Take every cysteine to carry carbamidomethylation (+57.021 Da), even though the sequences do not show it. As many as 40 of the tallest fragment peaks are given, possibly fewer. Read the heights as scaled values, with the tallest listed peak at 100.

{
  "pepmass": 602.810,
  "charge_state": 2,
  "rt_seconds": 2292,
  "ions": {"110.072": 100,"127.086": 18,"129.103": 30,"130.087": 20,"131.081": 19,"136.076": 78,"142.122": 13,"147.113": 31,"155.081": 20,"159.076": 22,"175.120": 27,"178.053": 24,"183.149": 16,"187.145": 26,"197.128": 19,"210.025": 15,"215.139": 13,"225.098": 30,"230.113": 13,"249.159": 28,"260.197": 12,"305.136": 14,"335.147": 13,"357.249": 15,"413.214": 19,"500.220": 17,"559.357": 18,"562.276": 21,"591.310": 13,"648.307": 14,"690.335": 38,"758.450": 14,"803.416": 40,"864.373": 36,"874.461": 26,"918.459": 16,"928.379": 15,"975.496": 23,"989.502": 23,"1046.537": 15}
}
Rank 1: SAATALQNICR
How sure: confident
Modified residues: only the fixed ones
Monoisotopic mass: 1203.6030 Da
Explained intensity: 27%
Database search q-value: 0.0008
Cleavage: one end was not made by the enzyme
Peak assignments:
- 175.120: y1
- 335.147: y2
- 562.276: y4
- 690.335: y5
- 803.416: y6
- 874.461: y7
- 975.496: y8
- 1046.537: y9
- 159.076: b2
- 230.113: b3
- 131.081: a2

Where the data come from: Enzyme used for proteolysis: trypsin. Mass spectrometer: Q Exactive. Fragmentation method: HCD.